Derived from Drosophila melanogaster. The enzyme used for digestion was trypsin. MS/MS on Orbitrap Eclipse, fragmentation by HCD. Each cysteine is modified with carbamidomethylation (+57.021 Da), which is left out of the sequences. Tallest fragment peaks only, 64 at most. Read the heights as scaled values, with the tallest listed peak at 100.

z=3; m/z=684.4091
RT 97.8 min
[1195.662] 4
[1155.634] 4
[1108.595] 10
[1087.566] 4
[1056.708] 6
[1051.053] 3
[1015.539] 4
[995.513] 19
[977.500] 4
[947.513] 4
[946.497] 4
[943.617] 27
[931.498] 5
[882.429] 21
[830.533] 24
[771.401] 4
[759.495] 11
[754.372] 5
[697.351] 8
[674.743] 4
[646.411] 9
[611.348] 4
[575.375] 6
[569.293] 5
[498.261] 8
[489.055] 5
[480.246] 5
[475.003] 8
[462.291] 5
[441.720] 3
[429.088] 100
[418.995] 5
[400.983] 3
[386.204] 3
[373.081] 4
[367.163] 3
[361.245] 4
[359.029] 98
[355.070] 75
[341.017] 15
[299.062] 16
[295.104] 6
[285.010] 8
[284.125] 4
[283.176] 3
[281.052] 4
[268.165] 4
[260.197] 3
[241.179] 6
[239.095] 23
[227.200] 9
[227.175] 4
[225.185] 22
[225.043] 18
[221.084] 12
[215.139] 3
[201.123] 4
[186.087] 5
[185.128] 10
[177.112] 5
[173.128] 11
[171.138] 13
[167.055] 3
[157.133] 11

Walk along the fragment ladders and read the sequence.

The precursor sits at m/z 684.4091 with charge 3+, so the neutral mass is 2050.205 Da.

We read the y series from the C-terminus, starting from water plus a proton (19.018):
y2 260.197: +241.179 = perhaps K + L/I (order unknown)
y3 361.245: +101.048 = T
y4 462.291: +101.046 = T
y5 575.375: +113.084 = L/I
y6 646.411: +71.036 = A
y7 759.495: +113.084 = L/I
y8 830.533: +71.038 = A
y9 943.617: +113.084 = L/I
y10 1056.708: +113.091 = L/I
From: last y ion; to: whole peptide (MH+); difference: 994.50 = a gap (residues unknown)

Stepping through the b ions from the N-terminus, beginning from a proton (1.007):
b 284.125: +283.118 = perhaps P + W (order unknown)
b 498.261: +214.136 = perhaps L/I + T (order unknown)
b 569.293: +71.032 = A
b 697.351: +128.058 = Q
b 754.372: +57.021 = G
b 882.429: +128.057 = Q
b 995.513: +113.084 = L/I
b 1108.595: +113.082 = L/I

These singly charged ions give only part of the sequence: <283.118><214.136>AQGQLLLALALTT<241.179>. Mass does not tell L from I, so L stands for either.

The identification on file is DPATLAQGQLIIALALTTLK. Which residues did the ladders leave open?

The gap of 283.118 is DPA, calculated 283.117.
The gap of 214.136 is TL, calculated 214.132.
The gap of 241.179 is LK, calculated 241.179.
Total: 2050.204 Da calculated, 2050.205 Da from the precursor.

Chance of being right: 0.99
Fragment assignments: 943.617 y9; 830.533 y8; 882.429 b9; 995.513 b10; 759.495 y7; 1108.595 b11; 646.411 y6; 498.261 b5; 697.351 b7; 575.375 y5; 1056.708 y10; 569.293 b6; 462.291 y4; 480.246 b5-H2O; 754.372 b8; 361.245 y3; 977.500 b10-H2O; 284.125 b3; 260.197 y2; 367.163 b4-H2O